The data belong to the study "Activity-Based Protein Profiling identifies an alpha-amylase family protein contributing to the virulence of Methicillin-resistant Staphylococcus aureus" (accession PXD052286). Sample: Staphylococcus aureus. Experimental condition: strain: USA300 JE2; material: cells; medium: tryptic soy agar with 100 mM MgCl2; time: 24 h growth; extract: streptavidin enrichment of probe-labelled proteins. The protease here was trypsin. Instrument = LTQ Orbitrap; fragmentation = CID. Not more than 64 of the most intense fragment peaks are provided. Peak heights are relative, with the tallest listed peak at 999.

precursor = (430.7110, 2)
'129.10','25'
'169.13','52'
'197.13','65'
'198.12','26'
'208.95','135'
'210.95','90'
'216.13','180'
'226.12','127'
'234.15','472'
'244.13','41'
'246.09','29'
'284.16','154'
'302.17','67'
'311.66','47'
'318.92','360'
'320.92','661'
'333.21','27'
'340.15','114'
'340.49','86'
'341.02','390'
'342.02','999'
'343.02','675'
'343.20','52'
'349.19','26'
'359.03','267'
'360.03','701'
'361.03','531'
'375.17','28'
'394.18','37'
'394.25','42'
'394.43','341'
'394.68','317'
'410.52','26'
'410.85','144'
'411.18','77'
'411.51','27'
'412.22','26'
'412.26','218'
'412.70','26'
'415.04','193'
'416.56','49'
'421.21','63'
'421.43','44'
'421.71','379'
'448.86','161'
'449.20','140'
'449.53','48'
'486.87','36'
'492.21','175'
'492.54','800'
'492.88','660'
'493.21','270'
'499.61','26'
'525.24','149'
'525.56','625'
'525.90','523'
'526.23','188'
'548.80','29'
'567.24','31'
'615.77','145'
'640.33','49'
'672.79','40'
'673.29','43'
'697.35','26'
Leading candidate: YGTTYQK, fair, 80% or anything else, speculative, 20%
Neutral mass: 859.407 Da
Interpreted peaks: 129.10 is y1-H2O, 311.66 is y5-H2O^2, 349.19 is y6^2, 421.21 is y3-NH3, 421.71 is parent-H2O^2, 640.33 is y5, 697.35 is y6